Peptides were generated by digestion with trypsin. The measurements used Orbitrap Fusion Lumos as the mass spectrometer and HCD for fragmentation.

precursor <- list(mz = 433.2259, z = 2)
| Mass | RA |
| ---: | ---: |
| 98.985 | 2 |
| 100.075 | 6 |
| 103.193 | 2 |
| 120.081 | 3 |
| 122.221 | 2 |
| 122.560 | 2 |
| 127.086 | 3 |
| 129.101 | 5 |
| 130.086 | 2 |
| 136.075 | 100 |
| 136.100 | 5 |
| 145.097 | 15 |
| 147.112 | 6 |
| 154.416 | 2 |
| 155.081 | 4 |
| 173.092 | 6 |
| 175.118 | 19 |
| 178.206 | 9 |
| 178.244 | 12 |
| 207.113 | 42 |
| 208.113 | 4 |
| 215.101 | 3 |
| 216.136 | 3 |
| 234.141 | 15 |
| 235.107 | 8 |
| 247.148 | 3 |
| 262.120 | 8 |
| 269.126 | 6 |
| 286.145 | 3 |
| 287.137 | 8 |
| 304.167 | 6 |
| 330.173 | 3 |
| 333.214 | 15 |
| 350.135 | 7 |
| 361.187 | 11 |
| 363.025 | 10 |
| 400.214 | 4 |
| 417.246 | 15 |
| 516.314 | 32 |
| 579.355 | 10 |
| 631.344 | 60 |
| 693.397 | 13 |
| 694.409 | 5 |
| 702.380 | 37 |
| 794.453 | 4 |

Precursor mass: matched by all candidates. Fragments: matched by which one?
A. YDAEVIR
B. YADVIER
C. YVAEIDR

The answer is B. In terms of matched b and y ions, the counts are 4 for A, 8 for B and 2 for C.

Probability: 99%
Explained peaks: immonium Y = 136.075, y1 = 175.118, a2 = 207.113, internal DV = 215.101, b2 = 235.107, y2-H2O = 286.145, y2-NH3 = 287.137, y2 = 304.167, b3 = 350.135, y3-NH3 = 400.214, y3 = 417.246, y4 = 516.314, y5 = 631.344, y6 = 702.380